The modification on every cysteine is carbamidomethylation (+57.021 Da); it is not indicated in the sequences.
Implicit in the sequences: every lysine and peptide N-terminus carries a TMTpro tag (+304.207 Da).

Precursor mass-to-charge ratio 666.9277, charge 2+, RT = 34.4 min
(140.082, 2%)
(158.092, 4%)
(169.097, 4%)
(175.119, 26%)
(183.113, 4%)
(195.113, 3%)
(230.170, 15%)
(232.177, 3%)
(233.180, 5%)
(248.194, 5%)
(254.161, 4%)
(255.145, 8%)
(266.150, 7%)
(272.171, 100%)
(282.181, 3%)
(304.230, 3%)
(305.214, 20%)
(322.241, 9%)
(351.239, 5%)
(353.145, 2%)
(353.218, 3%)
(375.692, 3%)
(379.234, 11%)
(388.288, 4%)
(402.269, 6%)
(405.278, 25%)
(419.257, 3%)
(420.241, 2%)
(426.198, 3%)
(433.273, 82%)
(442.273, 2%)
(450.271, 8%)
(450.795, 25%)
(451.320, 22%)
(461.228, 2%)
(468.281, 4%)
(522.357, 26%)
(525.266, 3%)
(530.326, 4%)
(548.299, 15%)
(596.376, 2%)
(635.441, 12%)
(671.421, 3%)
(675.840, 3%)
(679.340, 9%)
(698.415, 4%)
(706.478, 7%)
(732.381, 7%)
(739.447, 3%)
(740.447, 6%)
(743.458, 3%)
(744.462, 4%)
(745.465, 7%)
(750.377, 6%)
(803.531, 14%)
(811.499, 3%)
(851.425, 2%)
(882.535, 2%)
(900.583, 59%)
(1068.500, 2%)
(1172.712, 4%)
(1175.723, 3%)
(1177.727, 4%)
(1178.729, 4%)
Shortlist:
* QPPAIAK [confident, 99%]
Chemical formula: C49[13C]14H107N11[15N]4O15; Precursor mass error: -1.0 ppm; Backbone bonds with an ion: 6 of 6; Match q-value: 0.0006; Measured neutral mass: 1331.841 Da; Order not shown by the fragments: none
Peak identities: [(169.097, "internal-PA"), (195.113, "internal-PP"), (266.150, "internal-PPA"), (282.181, "internal-PAI"), (305.214, "whole tag"), (353.218, "internal-PAIA"), (379.234, "internal-PPAI"), (402.269, "y5^2"), (405.278, "a1"), (433.273, "b1"), (450.271, "internal-PPAIA"), (450.795, "y6^2"), (451.320, "y1"), (522.357, "y2"), (530.326, "b2"), (635.441, "y3"), (698.415, "b4"), (706.478, "y4"), (803.531, "y5"), (811.499, "b5"), (882.535, "b6"), (900.583, "y6")]

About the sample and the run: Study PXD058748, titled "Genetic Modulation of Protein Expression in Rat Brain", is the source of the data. Source species: Rattus norvegicus. Conditions of this sample: material: whole brain. Digestion enzyme: trypsin. Precursors were fragmented using HCD; instrument: Orbitrap Fusion.